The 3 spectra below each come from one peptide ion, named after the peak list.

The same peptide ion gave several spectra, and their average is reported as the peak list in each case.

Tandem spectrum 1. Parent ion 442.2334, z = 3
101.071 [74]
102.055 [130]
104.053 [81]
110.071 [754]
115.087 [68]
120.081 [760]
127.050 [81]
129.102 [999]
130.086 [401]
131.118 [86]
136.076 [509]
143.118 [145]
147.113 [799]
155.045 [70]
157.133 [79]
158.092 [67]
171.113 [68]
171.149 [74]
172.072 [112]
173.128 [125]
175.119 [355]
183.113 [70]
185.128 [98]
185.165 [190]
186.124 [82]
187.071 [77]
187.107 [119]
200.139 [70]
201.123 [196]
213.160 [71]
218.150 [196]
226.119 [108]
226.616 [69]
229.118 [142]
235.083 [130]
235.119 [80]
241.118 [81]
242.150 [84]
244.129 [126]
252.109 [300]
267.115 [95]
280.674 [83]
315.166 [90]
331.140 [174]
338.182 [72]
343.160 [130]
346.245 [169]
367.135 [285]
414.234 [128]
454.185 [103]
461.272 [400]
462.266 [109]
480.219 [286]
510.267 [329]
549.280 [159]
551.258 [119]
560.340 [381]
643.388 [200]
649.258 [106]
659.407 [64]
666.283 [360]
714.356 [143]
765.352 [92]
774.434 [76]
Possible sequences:
1) NHDIADVVDKAK: 99%
Theoretical neutral mass: 1323.6783 Da
Matched intensity: 57%
From protein: Tryptophan biosynthesis protein TrpCF (trpC, P00909)
Residues: 314-325
Taxon: Escherichia coli
Explained peaks:
m/z 147.113: y1
m/z 218.150: y2
m/z 346.245: y3
m/z 461.272: y4
m/z 560.340: y5
m/z 280.674: y5^2+
m/z 659.407: y6
m/z 774.434: y7
m/z 252.109: b2
m/z 367.135: b3
m/z 480.219: b4
m/z 551.258: b5
m/z 666.283: b6
m/z 765.352: b7
m/z 129.102: y1-H2O
m/z 130.086: y1-NH3
m/z 200.139: y2-H2O
m/z 201.123: y2-NH3
m/z 414.234: y8-H2O^2+
m/z 235.083: b2-NH3
m/z 649.258: b6-NH3
m/z 157.133: int(IA-CO)
m/z 185.128: int(IA)
m/z 187.071: int(AD)
m/z 229.118: int(DI)
m/z 244.129: int(DK)
m/z 315.166: int(DKA)
m/z 110.071: immonium H

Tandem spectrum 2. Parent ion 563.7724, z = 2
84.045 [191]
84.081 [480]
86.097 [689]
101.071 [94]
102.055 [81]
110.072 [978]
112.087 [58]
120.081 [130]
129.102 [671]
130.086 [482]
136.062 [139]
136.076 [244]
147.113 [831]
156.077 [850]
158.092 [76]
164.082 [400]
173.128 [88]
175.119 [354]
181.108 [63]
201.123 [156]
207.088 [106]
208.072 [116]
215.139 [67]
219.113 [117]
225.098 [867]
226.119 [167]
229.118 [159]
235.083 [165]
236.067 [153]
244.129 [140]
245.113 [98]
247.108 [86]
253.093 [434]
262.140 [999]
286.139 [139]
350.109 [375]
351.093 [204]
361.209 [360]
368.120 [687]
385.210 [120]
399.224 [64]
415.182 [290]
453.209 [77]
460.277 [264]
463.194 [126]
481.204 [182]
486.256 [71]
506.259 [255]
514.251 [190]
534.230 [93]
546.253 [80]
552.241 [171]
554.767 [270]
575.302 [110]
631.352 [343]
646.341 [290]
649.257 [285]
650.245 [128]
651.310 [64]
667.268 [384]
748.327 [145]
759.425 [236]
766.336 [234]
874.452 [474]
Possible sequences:
1) N(deam)HDIADVVDK: 99%
Theoretical neutral mass: 1125.5302 Da
Matched intensity: 76%
From protein: Tryptophan biosynthesis protein TrpCF (trpC, P00909)
Residues: 314-323
Taxon: Escherichia coli
Explained peaks:
m/z 147.113: y1
m/z 262.140: y2
m/z 361.209: y3
m/z 460.277: y4
m/z 575.302: y5
m/z 646.341: y6
m/z 759.425: y7
m/z 874.452: y8
m/z 506.259: y9^2+
m/z 253.093: b2
m/z 368.120: b3
m/z 481.204: b4
m/z 552.241: b5
m/z 667.268: b6
m/z 766.336: b7
m/z 129.102: y1-H2O
m/z 130.086: y1-NH3
m/z 244.129: y2-H2O
m/z 245.113: y2-NH3
m/z 235.083: b2-H2O
m/z 236.067: b2-NH3
m/z 350.109: b3-H2O
m/z 351.093: b3-NH3
m/z 463.194: b4-H2O
m/z 534.230: b5-H2O
m/z 649.257: b6-H2O
m/z 650.245: b6-NH3
m/z 748.327: b7-H2O
m/z 225.098: a2
m/z 453.209: a4
m/z 554.767: parent-H2O^2+
m/z 201.123: int(DI-CO)
m/z 229.118: int(DI)
m/z 286.139: int(ADV)
m/z 385.210: int(ADVV)
m/z 399.224: int(IADV)
m/z 415.182: int(DIAD)
m/z 84.081: immonium K-NH3
m/z 86.097: immonium L/I
m/z 110.072: immonium H

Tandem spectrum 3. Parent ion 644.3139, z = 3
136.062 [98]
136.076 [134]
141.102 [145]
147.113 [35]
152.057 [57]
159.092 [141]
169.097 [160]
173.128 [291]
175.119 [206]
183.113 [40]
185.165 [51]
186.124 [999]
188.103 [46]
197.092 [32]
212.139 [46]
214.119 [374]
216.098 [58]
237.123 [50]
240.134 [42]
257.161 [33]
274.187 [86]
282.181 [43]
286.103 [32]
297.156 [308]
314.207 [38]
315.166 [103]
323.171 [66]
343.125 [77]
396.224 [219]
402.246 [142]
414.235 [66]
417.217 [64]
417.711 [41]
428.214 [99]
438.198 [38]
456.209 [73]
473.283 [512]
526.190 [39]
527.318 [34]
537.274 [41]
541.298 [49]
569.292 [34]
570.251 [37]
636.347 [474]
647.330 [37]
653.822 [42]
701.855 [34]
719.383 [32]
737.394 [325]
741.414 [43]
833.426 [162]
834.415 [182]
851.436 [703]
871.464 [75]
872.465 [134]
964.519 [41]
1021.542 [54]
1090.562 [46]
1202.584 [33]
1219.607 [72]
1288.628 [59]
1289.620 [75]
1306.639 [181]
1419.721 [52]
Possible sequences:
1) NVTVISES(ph)GINTYAQVR: 85%
2) NVTVIS(ph)ESGINTYAQVR: 10%
Theoretical neutral mass: 1929.9197 Da
Matched intensity: 72%
From protein: Tryptophan biosynthesis protein TrpCF (trpC, P00909)
Residues: 209-225
Taxon: Escherichia coli
Explained peaks, assuming the first:
m/z 175.119: y1
m/z 274.187: y2
m/z 402.246: y3
m/z 473.283: y4
m/z 636.347: y5
m/z 737.394: y6
m/z 851.436: y7
m/z 964.519: y8
m/z 1021.542: y9
m/z 214.119: b2
m/z 315.166: b3
m/z 414.235: b4
m/z 527.318: b5
m/z 257.161: y2-NH3
m/z 719.383: y6-H2O
m/z 833.426: y7-H2O
m/z 834.415: y7-NH3
m/z 417.217: y7-H2O^2+
m/z 417.711: y7-NH3^2+
m/z 1090.562: y10-H3PO4
m/z 1219.607: y11-H3PO4
m/z 1306.639: y12-H3PO4
m/z 653.822: y12-H3PO4^2+
m/z 1419.721: y13-H3PO4
m/z 197.092: b2-NH3
m/z 297.156: b3-H2O
m/z 396.224: b4-H2O
m/z 186.124: a2
m/z 188.103: int(NT-CO)
m/z 216.098: int(NT)
m/z 314.207: int(TVI)
m/z 136.076: immonium Y

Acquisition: Sample: Escherichia coli. Which fragmentation method? HCD.